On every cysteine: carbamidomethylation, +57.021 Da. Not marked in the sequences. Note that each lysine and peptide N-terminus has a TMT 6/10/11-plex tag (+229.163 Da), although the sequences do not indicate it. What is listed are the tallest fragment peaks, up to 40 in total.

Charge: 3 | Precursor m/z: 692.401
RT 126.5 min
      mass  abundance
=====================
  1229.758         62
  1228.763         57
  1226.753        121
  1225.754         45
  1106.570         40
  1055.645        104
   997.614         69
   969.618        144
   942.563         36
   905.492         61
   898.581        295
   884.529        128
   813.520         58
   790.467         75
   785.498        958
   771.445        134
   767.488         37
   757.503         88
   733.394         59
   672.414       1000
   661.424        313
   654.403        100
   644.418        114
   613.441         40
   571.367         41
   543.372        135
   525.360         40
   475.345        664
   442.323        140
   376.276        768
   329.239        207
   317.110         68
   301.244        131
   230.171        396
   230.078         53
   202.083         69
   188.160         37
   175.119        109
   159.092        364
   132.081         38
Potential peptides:
1. VLTELLASNDEWVK (prob. 0.99)
Mods: only the fixed ones
Formula: C89[13C]8H157N19[15N]2O28
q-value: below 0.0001
Protein match: 480-kDa ankyrinG (Ank3, W6PPR4)
Interpreted peaks: 159.092 (imm W), 202.083 (internal SN), 230.078 (internal ND), 230.171 (tag ion), 301.244 (a1), 317.110 (internal SND), 329.239 (b1), 376.276 (y1), 442.323 (b2), 475.345 (y2), 525.360 (b3-H2O), 543.372 (b3), 644.418 (a4), 654.403 (b4-H2O), 661.424 (y3), 672.414 (b4), 757.503 (a5), 767.488 (b5-H2O), 785.498 (b5), 790.467 (y4), 898.581 (b6), 905.492 (y5), 969.618 (b7), 1106.570 (y7)
Likely interfering peptide: VLEAELLVLR (2+, m/z 692.45): 175.119 (y1), 571.367 (b3), 613.441 (y5), 771.445 (b5), 813.520 (y7), 884.529 (b6), 942.563 (y8), 997.614 (b7), 1055.645 (y9)

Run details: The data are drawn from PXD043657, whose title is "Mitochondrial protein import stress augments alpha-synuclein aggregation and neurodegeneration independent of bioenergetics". Sampled organism(s): Mus musculus. Sample details: material: spinal cord, Triton X-100 insoluble fraction; extract: 0.5% Triton X-100 insoluble fraction. Enzymatic digestion was performed using trypsin. The data come from Orbitrap Fusion Lumos.